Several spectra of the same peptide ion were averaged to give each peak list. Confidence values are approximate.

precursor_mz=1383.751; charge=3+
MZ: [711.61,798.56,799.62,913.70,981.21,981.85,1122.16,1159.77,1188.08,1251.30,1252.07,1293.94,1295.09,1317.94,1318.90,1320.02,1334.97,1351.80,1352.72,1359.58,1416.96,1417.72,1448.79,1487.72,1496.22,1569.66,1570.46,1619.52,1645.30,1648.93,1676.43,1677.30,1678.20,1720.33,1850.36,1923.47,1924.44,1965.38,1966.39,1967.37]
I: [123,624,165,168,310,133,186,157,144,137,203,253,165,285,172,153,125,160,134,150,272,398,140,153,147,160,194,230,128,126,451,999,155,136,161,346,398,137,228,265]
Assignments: 711.61 (y3), 798.56 (y4), 913.70 (y5), 1159.77 (y7), 1317.94 (y9), 1648.93 (y12), 1645.30 (y25(2+)), 1293.94 (b6), 981.21 (b13(2+)), 1251.30 (b18(2+)), 1359.58 (b20(2+)), 1416.96 (b21(2+)), 1496.22 (b23(2+)), 1569.66 (b24(2+)), 1676.43 (b26(2+)), 1720.33 (b27(2+)), 1850.36 (b29(2+)), 799.62 (y4 iso1), 1318.90 (y9 iso1)
Plausible peptides:
1. [iTRAQ8plex]-VNITEK[iTRAQ8plex]PIASSPDLSVLQSEDSAFVDSPYK[iTRAQ8plex] [0.90]
Chemical formula: C164[13C]21H298N43[15N]3O60 | Calculated monoisotopic mass: 4148.2297 Da | Intensity explained: 45% | Bond coverage: 12 of 29 | Protein: Small ribosomal subunit protein cS22 (PSRP2, Q8VYM4) | Residues: 149-178 | Protein's organism: Arabidopsis thaliana

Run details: The biological source of the sample is Arabidopsis thaliana. Spectra were acquired by CID fragmentation. Fragment masses are of low resolution, good to about 0.5 m/z.